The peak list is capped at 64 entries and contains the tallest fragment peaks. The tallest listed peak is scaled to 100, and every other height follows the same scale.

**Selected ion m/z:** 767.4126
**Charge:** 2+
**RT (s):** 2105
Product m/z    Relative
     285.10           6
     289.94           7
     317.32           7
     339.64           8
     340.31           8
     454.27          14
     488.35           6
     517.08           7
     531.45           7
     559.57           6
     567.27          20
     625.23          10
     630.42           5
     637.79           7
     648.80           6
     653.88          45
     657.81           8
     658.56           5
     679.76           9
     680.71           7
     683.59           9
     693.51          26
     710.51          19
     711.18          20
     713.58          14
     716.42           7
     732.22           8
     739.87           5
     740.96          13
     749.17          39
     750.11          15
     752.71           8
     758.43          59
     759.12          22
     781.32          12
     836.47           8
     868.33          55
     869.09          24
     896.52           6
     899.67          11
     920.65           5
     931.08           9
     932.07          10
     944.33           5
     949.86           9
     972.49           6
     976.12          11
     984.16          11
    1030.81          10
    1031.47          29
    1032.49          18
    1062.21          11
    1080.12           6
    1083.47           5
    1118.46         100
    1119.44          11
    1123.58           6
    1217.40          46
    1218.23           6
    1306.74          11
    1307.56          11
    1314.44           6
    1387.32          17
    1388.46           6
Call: INGMSYSTLIHGLK
How sure: 99%
Close rivals: none found
Calculated monoisotopic mass: 1532.8021 Da | Precursor mass error: +5.6 ppm | Intensity explained: 49% | Bond coverage: 11 of 13 | Protein match: Large ribosomal subunit protein bL20 (rplT, A0A2T5IQY7) | Precursor neutral mass: 1532.811 Da | Residues the ladder does not order: T8-L9, L13-K14
Annotation: 285.10: b3, 454.27: y4, 559.57: y10 2+, 567.27: y5, 625.23: y11 2+, 637.79: b12 2+, 653.88: y12 2+, 711.18: y13 2+, 758.43: prec-H2O 2+, 781.32: y7, 868.33: y8, 1031.47: y9, 1032.49: y9 13C, 1118.46: y10, 1119.44: y10 13C, 1217.40: b11, 1218.23: b11 13C

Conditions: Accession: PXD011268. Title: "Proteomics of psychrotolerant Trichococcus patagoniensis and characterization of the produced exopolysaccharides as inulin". Species of origin: Trichococcus patagoniensis. Sample details: strain: DSM 18806T; material: cells; treatment: growth at 0 °C; extract: French press lysate, in-gel tryptic digest; fraction: gel slice d. Protease: trypsin. How were the spectra acquired? On LTQ Orbitrap, using CID. Expect fragment mass errors of up to 0.5 m/z.